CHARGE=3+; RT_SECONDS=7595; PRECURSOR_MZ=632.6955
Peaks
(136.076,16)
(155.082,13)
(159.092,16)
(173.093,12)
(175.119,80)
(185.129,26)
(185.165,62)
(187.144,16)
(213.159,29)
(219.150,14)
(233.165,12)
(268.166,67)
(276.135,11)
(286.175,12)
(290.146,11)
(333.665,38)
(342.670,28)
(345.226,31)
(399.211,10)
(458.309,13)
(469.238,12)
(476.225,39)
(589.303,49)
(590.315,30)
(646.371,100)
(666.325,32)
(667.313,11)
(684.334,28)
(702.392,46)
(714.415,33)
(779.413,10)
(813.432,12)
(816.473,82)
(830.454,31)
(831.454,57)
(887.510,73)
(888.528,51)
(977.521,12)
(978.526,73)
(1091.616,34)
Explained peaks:
| m/z | ion |
|---|---|
| 175.119 | y1 |
| 345.226 | y3 |
| 458.309 | y4 |
| 646.371 | y6 |
| 816.473 | y8 |
| 887.510 | y9 |
| 213.159 | b2 |
| 185.165 | a2 |
| 469.238 | int(PGGSVA) |
Likeliest peptide: LVPGGSVANTLAGLGMLGLR - 90%
Modifications: none
Molecular formula: C83H146N24O24S
Calculated mass: 1895.0663 Da
Precursor mass error: -0.8 ppm
Share of listed intensity explained: 36%
Backbone bonds with an ion: 7 of 19
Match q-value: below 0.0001
Protein match: PfkB domain protein (Pden_2872, A1B612)
Protein positions: 61-80
Taxon: Paracoccus denitrificans
Stretches of unproven order: L1-V2, P3-L11, G13-L14, G15-M16, G18-L19
Likely also present: ATLFQLLWDR, charge 2, m/z 631.85; its peaks: b2 173.093, b3 286.175, y2 290.146, y3 476.225, y5 702.392, y6 830.454, y7 977.521

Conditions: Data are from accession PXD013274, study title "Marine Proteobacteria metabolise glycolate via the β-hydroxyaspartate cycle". The origin of the sample is Paracoccus denitrificans PD1222. The study asks how marine Proteobacteria assimilate glyoxylate derived from glycolate, and proposes the β-hydroxyaspartate cycle. The proteome of Paracoccus denitrificans grown on glycolate was compared with growth on succinate, with four replicate cultures per carbon source. The proteins had been digested by trypsin. What were the spectra measured on? Q Exactive.